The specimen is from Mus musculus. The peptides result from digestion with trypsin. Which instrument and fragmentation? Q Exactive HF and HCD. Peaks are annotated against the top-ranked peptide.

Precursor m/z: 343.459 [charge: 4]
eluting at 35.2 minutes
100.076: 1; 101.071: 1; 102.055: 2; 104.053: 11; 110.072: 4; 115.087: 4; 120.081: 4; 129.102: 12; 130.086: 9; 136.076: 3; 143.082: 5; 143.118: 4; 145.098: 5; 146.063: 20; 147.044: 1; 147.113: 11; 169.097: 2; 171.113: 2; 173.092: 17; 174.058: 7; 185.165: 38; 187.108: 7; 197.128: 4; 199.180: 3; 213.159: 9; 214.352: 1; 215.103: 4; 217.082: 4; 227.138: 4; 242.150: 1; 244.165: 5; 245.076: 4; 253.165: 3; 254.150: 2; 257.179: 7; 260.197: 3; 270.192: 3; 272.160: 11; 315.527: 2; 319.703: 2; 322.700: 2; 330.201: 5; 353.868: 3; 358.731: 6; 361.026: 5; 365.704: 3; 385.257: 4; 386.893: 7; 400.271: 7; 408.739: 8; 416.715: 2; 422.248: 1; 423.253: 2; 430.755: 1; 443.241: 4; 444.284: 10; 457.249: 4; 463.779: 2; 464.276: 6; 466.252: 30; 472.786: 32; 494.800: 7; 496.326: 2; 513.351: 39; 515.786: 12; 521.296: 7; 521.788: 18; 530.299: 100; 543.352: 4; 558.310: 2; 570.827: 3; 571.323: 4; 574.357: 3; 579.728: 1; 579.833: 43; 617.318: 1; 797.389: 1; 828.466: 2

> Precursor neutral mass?
Neutral mass = 4 × (m/z − 1.00728) = 1369.807 Da.

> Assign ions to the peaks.
y1 +K at 147.113; y6^2 at 358.731; y7^2 +E at 423.253; y8^2 +V at 472.786; y8^3 at 315.527; y9^2 +D at 530.299; y9^3 at 353.868; y10^2 +V at 579.833; y10^3 at 386.893; b2 +VL at 213.159; y1-H2O at 129.102; y1-NH3 at 130.086; y3-NH3 at 330.201; y7-NH3 at 828.466; y8-H2O^2 at 463.779; y8-NH3^2 at 464.276; y9-H2O^2 at 521.296; y9-NH3^2 at 521.788; y10-H2O^2 at 570.827; y10-NH3^2 at 571.323; a2 at 185.165; internal-VD-CO at 187.108; internal-VD at 215.103; immonium E at 102.055

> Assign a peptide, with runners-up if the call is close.
1) VLVDVERGRTVK	0.99